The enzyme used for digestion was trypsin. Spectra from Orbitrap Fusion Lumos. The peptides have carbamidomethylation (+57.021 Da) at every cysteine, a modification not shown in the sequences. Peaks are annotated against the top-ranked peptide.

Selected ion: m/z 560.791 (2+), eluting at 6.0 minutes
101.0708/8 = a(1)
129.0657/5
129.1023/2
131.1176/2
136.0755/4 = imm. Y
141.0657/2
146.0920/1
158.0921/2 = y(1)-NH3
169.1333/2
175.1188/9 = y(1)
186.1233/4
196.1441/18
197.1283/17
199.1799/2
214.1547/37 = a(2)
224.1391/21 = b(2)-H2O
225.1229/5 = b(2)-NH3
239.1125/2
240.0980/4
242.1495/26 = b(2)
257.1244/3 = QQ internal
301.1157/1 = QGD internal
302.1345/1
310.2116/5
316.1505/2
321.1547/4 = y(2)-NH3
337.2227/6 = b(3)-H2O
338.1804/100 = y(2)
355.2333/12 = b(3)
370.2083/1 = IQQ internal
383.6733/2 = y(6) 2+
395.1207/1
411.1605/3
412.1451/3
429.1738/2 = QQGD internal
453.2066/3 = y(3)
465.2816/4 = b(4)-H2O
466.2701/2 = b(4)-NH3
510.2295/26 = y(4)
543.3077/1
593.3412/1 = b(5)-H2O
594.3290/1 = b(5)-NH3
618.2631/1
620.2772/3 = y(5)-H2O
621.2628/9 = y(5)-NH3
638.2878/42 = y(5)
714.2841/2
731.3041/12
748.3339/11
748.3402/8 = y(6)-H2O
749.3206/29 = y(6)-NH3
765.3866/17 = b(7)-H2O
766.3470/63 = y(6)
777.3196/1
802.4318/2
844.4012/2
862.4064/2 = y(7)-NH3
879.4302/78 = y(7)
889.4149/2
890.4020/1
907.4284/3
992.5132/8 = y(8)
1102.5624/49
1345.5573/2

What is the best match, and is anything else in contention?
QLIQQGDYR
Estimated probability: 99%

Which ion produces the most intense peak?
m/z 338.1804: y(2), the last 2 residues (YR), charge 1+.